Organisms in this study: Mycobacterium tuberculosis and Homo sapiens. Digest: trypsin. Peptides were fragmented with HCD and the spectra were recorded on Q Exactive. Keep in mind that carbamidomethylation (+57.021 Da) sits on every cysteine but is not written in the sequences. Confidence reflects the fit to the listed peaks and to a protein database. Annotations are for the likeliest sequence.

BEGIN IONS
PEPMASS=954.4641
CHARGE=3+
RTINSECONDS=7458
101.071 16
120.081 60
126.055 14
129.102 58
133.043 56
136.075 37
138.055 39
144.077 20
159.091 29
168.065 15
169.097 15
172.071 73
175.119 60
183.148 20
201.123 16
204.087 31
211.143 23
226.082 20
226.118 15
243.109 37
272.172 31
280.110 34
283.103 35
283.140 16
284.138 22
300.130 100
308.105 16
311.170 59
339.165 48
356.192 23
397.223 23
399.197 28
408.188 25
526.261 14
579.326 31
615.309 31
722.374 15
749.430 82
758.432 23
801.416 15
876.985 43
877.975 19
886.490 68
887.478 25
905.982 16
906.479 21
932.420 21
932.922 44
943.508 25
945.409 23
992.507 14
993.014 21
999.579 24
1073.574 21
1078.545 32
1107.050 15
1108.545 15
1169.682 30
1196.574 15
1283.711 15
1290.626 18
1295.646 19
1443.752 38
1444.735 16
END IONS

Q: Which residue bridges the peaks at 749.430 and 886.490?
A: Measured gap 137.060 versus residue mass 137.059: a match to histidine (H).

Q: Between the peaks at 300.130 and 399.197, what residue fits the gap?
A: That is a gap of 99.067, so it matches valine (V) (residue mass 99.068).

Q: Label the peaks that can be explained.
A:
m/z 175.119: y1
m/z 579.326: y5
m/z 749.430: y7
m/z 886.490: y8
m/z 999.579: y9
m/z 1169.682: y11
m/z 1283.711: y12
m/z 1443.752: y13
m/z 722.374: y13(2+)
m/z 876.985: y16(2+)
m/z 1078.545: y21(2+)
m/z 172.071: b1
m/z 243.109: b2
m/z 300.130: b3
m/z 399.197: b4
m/z 226.082: b2-17
m/z 283.103: b3-17
m/z 144.077: a1
m/z 183.148: PL-28 internal
m/z 211.143: PL internal
m/z 280.110: CF-28 internal
m/z 308.105: CF internal
m/z 101.071: imm Q
m/z 120.081: imm F
m/z 133.043: imm C(cam)

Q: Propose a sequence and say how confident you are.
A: [+43.0058]-QAGVCFGDSGSPLVCNGLIHGIASFVR
Est. probability: 90%
Close rivals: none

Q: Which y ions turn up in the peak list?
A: y1, y5, y7, y8, y9, y11, y12, y13, y16 and y21.

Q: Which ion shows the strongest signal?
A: The signal at m/z 300.130 corresponds to b3, namely the first 3 residues (QAG), charge 1+.